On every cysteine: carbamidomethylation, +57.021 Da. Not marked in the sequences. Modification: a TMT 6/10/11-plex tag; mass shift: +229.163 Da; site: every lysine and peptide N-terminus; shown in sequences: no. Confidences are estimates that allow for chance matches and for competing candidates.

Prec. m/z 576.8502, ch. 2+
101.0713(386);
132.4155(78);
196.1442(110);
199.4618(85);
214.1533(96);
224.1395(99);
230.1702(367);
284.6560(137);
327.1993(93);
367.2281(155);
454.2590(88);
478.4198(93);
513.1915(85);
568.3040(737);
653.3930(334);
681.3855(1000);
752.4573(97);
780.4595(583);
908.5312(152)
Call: HSNLVQLL
Chance of being right: 99%
Could also be: none
Modifications: only the fixed ones | Elemental formula: C49[13C]4H90N13[15N]O14 | Error: -0.6 ppm | Explained intensity: 80% | Specificity: one end was not made by the enzyme
Assigned peaks:
101.0713 → immonium Q
230.1702 → tag ion
327.1993 → internal NLV
367.2281 → b1
454.2590 → b2
568.3040 → b3
653.3930 → a4
681.3855 → b4
752.4573 → a5
780.4595 → b5

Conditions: Biological source: Homo sapiens. Conditions of this sample: material: lysate mix of HEK293, K-562, HepG2 cells and placenta; method: kinobeads pull-down, TMT labelled. Enzyme: trypsin.